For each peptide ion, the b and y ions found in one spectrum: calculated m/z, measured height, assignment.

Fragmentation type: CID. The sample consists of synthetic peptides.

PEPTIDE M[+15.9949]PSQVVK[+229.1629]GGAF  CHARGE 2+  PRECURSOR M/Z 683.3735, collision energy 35
BEGIN PEAKS
237.123/2 [y2]
245.095/6 [b2]
332.127/4 [b3]
351.166/7 [y4]
404.250/1 [y6^2+]
453.784/8 [y7^2+]
460.186/6 [b4]
508.294/53 [b7^2+]
517.813/8 [y8^2+]
536.805/14 [b8^2+]
559.254/18 [b5]
561.329/13 [y9^2+]
565.315/22 [b9^2+]
600.834/100 [b10^2+]
609.856/17 [y10^2+]
658.323/13 [b6]
708.424/36 [y5]
807.493/40 [y6]
906.561/25 [y7]
1015.581/3 [b7]
1034.620/15 [y8]
1121.652/8 [y9]
END PEAKS

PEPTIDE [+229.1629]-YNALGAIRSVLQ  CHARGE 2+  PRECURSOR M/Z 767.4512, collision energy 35
BEGIN PEAKS
260.160/1 [y2]
358.227/1 [y6^2+]
393.234/20 [b1]
393.745/3 [y7^2+]
478.798/7 [y9^2+]
507.276/24 [b2]
544.824/36 [b8^2+]
571.338/26 [y11^2+]
578.314/36 [b3]
588.340/25 [b9^2+]
602.362/10 [y5]
637.875/51 [b10^2+]
691.398/30 [b4]
694.417/100 [b11^2+]
715.446/15 [y6]
748.419/21 [b5]
786.483/8 [y7]
819.456/52 [b6]
843.505/43 [y8]
932.540/21 [b7]
956.589/29 [y9]
1027.626/24 [y10]
1088.641/1 [b8]
1141.669/55 [y11]
1175.673/1 [b9]
1274.742/4 [b10]
1387.826/2 [b11]
END PEAKS

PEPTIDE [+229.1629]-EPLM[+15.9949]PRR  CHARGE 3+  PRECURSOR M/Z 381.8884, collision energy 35
BEGIN PEAKS
175.119/40 [y1]
359.213/100 [b1]
393.226/60 [y6^2+]
428.273/40 [y3]
456.266/40 [b2]
485.273/60 [b6^2+]
569.350/60 [b3]
END PEAKS

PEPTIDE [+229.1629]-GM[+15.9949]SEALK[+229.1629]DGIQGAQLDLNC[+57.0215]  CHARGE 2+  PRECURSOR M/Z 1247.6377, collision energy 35
BEGIN PEAKS
650.302/7 [b4]
762.345/4 [y6]
802.940/4 [b11^2+]
834.423/11 [b6]
866.969/7 [b13^2+]
890.404/4 [y8]
930.998/26 [b14^2+]
987.512/19 [y16^2+]
1018.462/7 [y9]
1045.054/100 [b16^2+]
1101.596/26 [b17^2+]
1158.617/48 [b18^2+]
1188.568/26 [y11]
1191.681/11 [b7]
1306.708/59 [b8]
1476.813/11 [b10]
1604.872/7 [b11]
1660.853/7 [y13]
1661.893/7 [b12]
1732.930/4 [b13]
1844.974/4 [y15]
END PEAKS

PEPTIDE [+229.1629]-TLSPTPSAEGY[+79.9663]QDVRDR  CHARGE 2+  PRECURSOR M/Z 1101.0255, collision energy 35
BEGIN PEAKS
331.218/3 [b1]
444.302/10 [b2]
531.334/23 [b3]
545.315/13 [y4]
628.387/1 [b4]
660.342/2 [y5]
729.434/17 [b5]
736.812/2 [y12^2+]
787.336/4 [y13^2+]
788.401/1 [y6]
826.487/1 [b6]
835.862/2 [y14^2+]
879.378/2 [y15^2+]
913.519/4 [b7]
935.920/3 [y16^2+]
956.456/5 [b15^2+]
984.556/6 [b8]
1013.970/20 [b16^2+]
1031.431/100 [y7]
1088.452/6 [y8]
1113.599/18 [b9]
1170.620/2 [b10]
1217.495/2 [y9]
1288.532/3 [y10]
1375.564/7 [y11]
1413.650/2 [b11]
1472.617/14 [y12]
1541.709/3 [b12]
1573.664/6 [y13]
1656.736/25 [b13]
1670.717/13 [y14]
1755.804/3 [b14]
1757.749/7 [y15]
1870.833/2 [y16]
1911.905/3 [b15]
END PEAKS

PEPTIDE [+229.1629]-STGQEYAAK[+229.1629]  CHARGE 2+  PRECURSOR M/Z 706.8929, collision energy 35
BEGIN PEAKS
317.202/38 [b1]
376.276/84 [y1]
418.250/20 [b2]
447.313/57 [y2]
475.271/12 [b3]
498.272/2 [y7^2+]
518.350/46 [y3]
548.795/2 [y8^2+]
603.330/50 [b4]
681.413/75 [y4]
732.373/100 [b5]
810.456/33 [y5]
895.436/63 [b6]
938.514/31 [y6]
966.473/62 [b7]
995.536/52 [y7]
1037.510/60 [b8]
1096.584/62 [y8]
END PEAKS

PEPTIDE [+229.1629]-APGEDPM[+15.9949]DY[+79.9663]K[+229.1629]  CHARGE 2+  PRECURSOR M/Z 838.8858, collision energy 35
BEGIN PEAKS
301.207/15 [b1]
376.276/2 [y1]
455.282/1 [b3]
489.714/2 [y5^2+]
584.324/8 [b4]
619.305/29 [y2]
688.786/6 [y9^2+]
699.351/100 [b5]
734.332/3 [y3]
881.368/2 [y4]
978.421/68 [y5]
1058.466/17 [b8]
1093.447/4 [y6]
1279.511/2 [y8]
1376.564/15 [y9]
END PEAKS

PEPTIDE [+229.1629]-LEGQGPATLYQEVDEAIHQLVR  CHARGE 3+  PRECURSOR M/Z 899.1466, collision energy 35
BEGIN PEAKS
258.169/2 [y4^2+]
274.187/5 [y2]
326.698/3 [y5^2+]
343.254/8 [b1]
383.240/2 [y6^2+]
387.271/13 [y3]
418.759/3 [y7^2+]
472.297/15 [b2]
483.280/45 [y8^2+]
515.330/37 [y4]
529.318/5 [b3]
540.793/15 [y9^2+]
590.328/10 [y10^2+]
652.389/100 [y5]
654.849/11 [y11^2+]
657.377/40 [b4]
714.398/40 [b5]
718.878/9 [y12^2+]
765.473/44 [y6]
800.410/32 [y13^2+]
811.451/4 [b6]
836.510/45 [y7]
856.952/16 [y14^2+]
882.488/37 [b7]
942.994/2 [y16^2+]
965.553/49 [y8]
983.536/38 [b8]
991.521/8 [y17^2+]
1020.031/9 [y18^2+]
1080.580/67 [y9]
1084.061/4 [y19^2+]
1091.055/18 [b18^2+]
1096.620/62 [b9]
1112.572/5 [y20^2+]
1155.084/37 [b19^2+]
1177.093/5 [y21^2+]
1179.648/38 [y10]
1211.626/30 [b20^2+]
1259.683/44 [b10]
1261.160/48 [b21^2+]
1308.691/36 [y11]
1387.742/13 [b11]
1436.749/15 [y12]
1516.785/12 [b12]
1599.812/14 [y13]
1615.853/8 [b13]
1712.897/1 [y14]
1730.880/16 [b14]
1859.922/2 [b15]
1930.960/2 [b16]
END PEAKS

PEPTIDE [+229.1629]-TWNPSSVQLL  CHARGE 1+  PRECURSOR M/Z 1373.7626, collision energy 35
BEGIN PEAKS
517.297/6 [b2]
631.340/33 [b3]
728.393/3 [b4]
743.430/7 [y7]
815.425/12 [b5]
857.473/2 [y8]
902.457/30 [b6]
1001.525/46 [b7]
1043.552/2 [y9]
1129.584/73 [b8]
1242.668/100 [b9]
END PEAKS